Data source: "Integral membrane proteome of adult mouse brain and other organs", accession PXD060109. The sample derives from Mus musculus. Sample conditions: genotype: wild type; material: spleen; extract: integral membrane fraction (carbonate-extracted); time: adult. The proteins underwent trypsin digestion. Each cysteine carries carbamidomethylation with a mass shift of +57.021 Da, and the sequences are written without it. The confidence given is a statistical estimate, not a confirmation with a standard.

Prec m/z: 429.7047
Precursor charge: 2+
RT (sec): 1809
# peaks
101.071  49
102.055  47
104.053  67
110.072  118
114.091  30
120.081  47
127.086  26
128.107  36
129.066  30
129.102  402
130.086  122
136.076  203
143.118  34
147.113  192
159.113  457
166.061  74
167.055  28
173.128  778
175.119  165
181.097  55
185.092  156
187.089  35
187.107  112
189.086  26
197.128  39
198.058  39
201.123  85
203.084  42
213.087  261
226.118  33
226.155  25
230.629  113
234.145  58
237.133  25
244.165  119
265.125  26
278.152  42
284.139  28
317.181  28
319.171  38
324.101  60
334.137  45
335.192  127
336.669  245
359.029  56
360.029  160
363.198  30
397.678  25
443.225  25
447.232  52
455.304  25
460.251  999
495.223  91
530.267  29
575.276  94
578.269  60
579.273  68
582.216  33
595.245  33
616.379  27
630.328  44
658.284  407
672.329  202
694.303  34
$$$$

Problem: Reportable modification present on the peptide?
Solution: No.

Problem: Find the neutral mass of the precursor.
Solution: First m/z − 1.00728, then × 2: 857.395 Da.

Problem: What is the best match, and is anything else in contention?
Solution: SIYCTSK
How sure: very strong
Alternatives: -

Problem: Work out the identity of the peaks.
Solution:
ion	m/z
y1	147.113
y2	234.145
y3	335.192
y4	495.223
y5	658.284
b2	201.123
y1-H2O	129.102
y1-NH3	130.086
y3-H2O	317.181
a2	173.128
imm(Y)	136.076
Probable second peptide in the scan: SVPDPSTR, charge 2, m/z 429.72; its peaks: y1 175.119, b2 187.107, y3 363.198, y4 460.251, y5 575.276, y6 672.329